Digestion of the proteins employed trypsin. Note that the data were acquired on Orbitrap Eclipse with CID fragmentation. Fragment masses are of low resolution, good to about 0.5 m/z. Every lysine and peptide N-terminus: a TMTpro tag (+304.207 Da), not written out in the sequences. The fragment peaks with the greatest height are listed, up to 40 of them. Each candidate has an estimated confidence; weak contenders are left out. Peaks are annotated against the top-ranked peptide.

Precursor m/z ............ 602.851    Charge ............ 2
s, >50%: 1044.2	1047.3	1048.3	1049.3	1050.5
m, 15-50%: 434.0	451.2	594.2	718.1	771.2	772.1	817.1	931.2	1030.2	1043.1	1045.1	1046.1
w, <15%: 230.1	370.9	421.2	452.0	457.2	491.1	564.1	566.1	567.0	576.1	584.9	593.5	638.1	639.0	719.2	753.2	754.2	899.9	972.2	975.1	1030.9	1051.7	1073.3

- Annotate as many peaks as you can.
  m/z 771.2: y7+
m/z 434.0: b1+ +E
m/z 491.1: b2+ +G
m/z 718.1: b4+ +LN
m/z 817.1: b5+ +V
m/z 931.2: b6+ +N
m/z 1030.2: b7+ +V
m/z 370.9: y3-NH3+
m/z 753.2: y7-H2O+
m/z 754.2: y7-NH3+
m/z 576.1: a3+
m/z 593.5: parent-H2O++
m/z 719.2: b4+ isotope
m/z 772.1: y7+ isotope

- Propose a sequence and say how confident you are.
  EGLNVNVR
P(correct): 0.98
Lower-ranked matches: none found